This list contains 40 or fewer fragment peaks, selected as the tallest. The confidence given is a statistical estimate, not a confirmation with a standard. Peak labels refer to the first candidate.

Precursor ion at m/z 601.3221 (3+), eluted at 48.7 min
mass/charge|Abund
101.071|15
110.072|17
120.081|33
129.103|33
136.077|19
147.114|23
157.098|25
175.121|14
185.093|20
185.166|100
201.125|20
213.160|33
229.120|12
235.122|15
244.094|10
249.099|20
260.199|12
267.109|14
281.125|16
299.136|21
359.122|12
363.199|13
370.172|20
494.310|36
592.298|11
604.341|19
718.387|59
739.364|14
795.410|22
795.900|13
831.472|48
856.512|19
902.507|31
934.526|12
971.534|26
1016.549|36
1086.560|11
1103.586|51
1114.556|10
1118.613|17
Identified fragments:
147.114: y1 +K
260.199: y2 +I
494.310: y4 +PH
856.512: y7 +SKF
971.534: y8 +N[+0.9840]
1118.613: y9 +F
795.410: y13++
213.160: b2 +LV
129.103: y1-H2O
185.166: a2
359.122: DDQ internal
101.071: Q immonium
110.072: H immonium
120.081: F immonium
Top hit: LVIDDQFN[+0.9840]SKFPHIK
Estimated probability: 99%
Mods: deamidation on N8
Formula: C84H128N20O24
Theoretical neutral mass: 1800.9410 Da
Precursor error: +1.9 ppm
Matched intensity: 42%
Cleavages seen: 7 of 14
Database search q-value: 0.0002
Protein: Dihydrolipoyl dehydrogenase, mitochondrial (LPD1, P09624)
Protein's organism: Saccharomyces cerevisiae
Precursor neutral mass: 1800.944 Da

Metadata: The biological source of the sample is Saccharomyces cerevisiae. Sample details: material: mitochondria; genotype: wild type; method: Orbitrap Exploris 480, DDA positive mode. Proteins were cut into peptides with trypsin. Ion dissociation was performed by HCD.